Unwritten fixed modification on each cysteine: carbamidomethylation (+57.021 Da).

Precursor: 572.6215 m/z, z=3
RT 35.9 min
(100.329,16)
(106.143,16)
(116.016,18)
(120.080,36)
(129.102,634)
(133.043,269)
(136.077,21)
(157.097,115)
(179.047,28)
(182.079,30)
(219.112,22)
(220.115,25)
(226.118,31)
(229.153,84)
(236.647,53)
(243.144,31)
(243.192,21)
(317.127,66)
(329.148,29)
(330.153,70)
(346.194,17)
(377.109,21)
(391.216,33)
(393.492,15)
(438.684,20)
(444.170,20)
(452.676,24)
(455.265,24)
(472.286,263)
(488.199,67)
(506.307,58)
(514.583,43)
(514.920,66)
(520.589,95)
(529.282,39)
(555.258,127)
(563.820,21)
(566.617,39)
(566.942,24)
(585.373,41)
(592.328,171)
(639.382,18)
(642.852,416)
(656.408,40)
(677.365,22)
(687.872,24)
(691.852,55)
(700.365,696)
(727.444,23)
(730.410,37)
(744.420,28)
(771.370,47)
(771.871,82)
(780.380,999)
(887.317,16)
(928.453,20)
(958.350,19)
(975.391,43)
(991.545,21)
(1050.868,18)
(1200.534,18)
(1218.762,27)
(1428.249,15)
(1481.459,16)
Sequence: GVCN[+0.9840]TGDRQAALPSLR (confidence 99%)
Molecular formula: C69H118N24O25S
Calculated monoisotopic mass: 1714.8421 Da
Share of listed intensity explained: 77%
Order taken from the database: G1-V2, R8-Q9, P13-L15
Explained peaks:
a2	129.10
immonium C(cam)	133.04
b2	157.10
y4 2+	236.65
b3	317.13
CN[+0.9840]T internal	377.11
y4	472.29
y9 2+	506.31
y14 3+	520.59
y10 2+	563.82
precursor-H2O 3+	566.62
precursor-NH3 3+	566.94
y5	585.37
y11 2+	592.33
y6-NH3	639.38
y12 2+	642.85
y6	656.41
y13-NH3 2+	691.85
y13 2+	700.37
y7	727.44
b15 2+	771.37
y14-NH3 2+	771.87
y14 2+	780.38

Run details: The origin of the sample is Homo sapiens. Note that fragmentation was by HCD.